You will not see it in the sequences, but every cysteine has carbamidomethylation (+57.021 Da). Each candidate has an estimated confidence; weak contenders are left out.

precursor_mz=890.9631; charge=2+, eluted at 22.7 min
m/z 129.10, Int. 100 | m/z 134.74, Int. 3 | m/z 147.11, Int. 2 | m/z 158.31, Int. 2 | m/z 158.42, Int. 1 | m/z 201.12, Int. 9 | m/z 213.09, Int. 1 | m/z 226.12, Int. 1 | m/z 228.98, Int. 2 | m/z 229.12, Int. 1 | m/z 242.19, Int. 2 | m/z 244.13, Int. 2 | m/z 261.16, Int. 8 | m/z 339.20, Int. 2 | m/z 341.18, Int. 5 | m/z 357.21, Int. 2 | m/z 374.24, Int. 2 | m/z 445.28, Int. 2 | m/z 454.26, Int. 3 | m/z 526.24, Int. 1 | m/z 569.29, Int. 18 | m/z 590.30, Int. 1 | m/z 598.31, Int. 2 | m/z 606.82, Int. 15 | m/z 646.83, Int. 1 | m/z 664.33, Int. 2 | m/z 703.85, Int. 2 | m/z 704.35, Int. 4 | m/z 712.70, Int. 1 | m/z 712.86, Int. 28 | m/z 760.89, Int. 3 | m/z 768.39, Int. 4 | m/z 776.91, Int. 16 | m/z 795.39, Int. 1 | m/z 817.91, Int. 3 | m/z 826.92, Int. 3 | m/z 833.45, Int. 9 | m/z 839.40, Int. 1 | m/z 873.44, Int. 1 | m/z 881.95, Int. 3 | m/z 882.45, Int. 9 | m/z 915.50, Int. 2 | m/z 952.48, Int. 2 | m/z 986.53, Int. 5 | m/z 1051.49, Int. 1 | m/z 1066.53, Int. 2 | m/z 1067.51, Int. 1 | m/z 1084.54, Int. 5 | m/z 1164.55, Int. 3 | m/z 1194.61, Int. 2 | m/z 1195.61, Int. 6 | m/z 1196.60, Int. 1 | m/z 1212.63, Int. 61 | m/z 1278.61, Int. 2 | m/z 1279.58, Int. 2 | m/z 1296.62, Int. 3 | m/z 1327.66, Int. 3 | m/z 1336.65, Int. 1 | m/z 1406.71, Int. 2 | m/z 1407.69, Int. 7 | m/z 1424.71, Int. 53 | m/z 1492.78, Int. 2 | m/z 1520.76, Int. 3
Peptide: DIKPDPEAGRQEAINK
Conf.: 99%
Alternative assignments: none in contention
Calculated monoisotopic mass: 1779.9115 Da; Cleavages seen: 11 of 15; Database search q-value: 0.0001; Order not fixed by the main ion series: P6-E7, G9-E12
Annotated peaks:
- y1-H2O, 129.10
- y1, 147.11
- a2, 201.12
- internal PD, 213.09
- b2, 229.12
- internal IK, 242.19
- y2-NH3, 244.13
- y2, 261.16
- b3-H2O, 339.20
- internal KPD, 341.18
- b3, 357.21
- y3, 374.24
- y4, 445.28
- b4, 454.26
- b5, 569.29
- y11-NH3^2+, 598.31
- y11^2+, 606.82
- y12^2+, 664.33
- y13-H2O^2+, 703.85
- b13^2+, 704.35
- y13^2+, 712.86
- b14^2+, 760.89
- y14-NH3^2+, 768.39
- y14^2+, 776.91
- b7, 795.39
- b15^2+, 817.91
- y15^2+, 833.45
- precursor-H2O^2+, 881.95
- precursor-NH3^2+, 882.45
- y8, 915.50
- y9, 986.53
- y11-H2O, 1194.61
- y11-NH3, 1195.61
- y11, 1212.63
- y12, 1327.66
- b12, 1336.65
- y13-H2O, 1406.71
- b13, 1407.69
- y13, 1424.71
- a14, 1492.78
- b14, 1520.76

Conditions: Experimental condition: organism: Metallosphaera javensis; material: whole cells; treatment: none (host monoculture). Proteolysis: trypsin. Fragmentation by HCD; spectra measured on Orbitrap Exploris 480.